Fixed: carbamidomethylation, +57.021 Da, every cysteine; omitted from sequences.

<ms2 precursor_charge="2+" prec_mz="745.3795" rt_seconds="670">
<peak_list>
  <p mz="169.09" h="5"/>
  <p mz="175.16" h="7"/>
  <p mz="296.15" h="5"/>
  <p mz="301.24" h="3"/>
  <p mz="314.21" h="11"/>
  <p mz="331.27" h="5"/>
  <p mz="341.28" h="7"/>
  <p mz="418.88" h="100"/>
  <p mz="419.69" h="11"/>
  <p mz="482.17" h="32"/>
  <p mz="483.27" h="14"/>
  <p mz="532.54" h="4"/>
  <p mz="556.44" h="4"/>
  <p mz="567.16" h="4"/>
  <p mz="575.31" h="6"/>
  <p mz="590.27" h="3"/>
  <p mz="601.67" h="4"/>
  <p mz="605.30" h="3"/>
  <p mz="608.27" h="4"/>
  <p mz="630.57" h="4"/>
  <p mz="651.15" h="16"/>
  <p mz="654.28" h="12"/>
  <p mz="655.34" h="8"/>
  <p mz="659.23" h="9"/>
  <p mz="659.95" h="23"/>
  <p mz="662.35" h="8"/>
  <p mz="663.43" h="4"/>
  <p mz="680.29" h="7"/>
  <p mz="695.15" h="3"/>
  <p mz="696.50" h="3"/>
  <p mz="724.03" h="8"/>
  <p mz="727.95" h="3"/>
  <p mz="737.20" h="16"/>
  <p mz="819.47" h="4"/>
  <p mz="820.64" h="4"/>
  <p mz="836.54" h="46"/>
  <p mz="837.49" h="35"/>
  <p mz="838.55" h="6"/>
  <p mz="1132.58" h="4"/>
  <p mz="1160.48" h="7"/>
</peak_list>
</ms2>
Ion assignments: y1 175.16, y2-NH3 314.21, y2 331.27, b4 341.28, y7^2 418.88, y10^2 575.31, b7 654.28, y12^2 659.23, precursor-NH3^2 737.20, y7-NH3 819.47, y7 836.54, y10-NH3 1132.58
Hits:
  TAPAPTDPAHAERR | fairly high, 90%
Mods: none | Formula: C62H100N22O21 | Calculated monoisotopic mass: 1488.7433 Da

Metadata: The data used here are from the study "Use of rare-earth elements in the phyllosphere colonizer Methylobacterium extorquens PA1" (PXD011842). Biological source: Methylorubrum extorquens PA1. Experimental condition: strain: PA1; material: bacterial cells. The digestion used trypsin. Acquired on Orbitrap Fusion with HCD. Fragment masses are of low resolution, good to about 0.5 m/z.